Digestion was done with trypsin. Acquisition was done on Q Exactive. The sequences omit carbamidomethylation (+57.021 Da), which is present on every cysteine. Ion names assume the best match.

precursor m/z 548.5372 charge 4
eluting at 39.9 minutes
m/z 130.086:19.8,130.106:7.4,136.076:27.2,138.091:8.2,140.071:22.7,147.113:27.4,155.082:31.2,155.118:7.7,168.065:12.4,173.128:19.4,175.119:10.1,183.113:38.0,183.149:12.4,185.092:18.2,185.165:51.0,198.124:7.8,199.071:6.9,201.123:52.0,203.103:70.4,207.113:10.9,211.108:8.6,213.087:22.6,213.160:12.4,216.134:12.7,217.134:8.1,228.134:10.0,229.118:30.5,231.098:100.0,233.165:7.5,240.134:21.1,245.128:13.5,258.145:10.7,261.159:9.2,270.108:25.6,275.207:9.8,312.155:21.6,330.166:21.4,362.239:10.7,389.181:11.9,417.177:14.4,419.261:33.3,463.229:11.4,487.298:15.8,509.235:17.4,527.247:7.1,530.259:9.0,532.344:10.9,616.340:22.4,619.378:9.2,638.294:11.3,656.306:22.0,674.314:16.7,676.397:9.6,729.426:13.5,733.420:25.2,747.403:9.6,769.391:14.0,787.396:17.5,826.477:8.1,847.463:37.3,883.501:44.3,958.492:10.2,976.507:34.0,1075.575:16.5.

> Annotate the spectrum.
130.086: y1-NH3
147.113: y1
240.134: b2-H2O
258.145: b2
270.108: GPD internal
275.207: y2
312.155: VTE-H2O internal
330.166: VTE internal
362.239: y3
417.177: GPDF internal
419.261: y4
509.235: b5-H2O
527.247: b5
532.344: y5
619.378: y6
656.306: b6-H2O
674.314: b6
676.397: y7
733.420: y8
769.391: b7-H2O
787.396: b7
847.463: y9
958.492: y10-H2O
976.507: y10
1075.575: y11

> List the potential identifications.
EKGPDFLVTEVENGGSLGSKK (confident, 99%)
Probably mixed in: IVGPLEVNVR, 2+, precursor 548.33. Ions: y1 175.119, b2 213.160, y4 487.298, y5 616.340, y6 729.426, y7 826.477, y8 883.501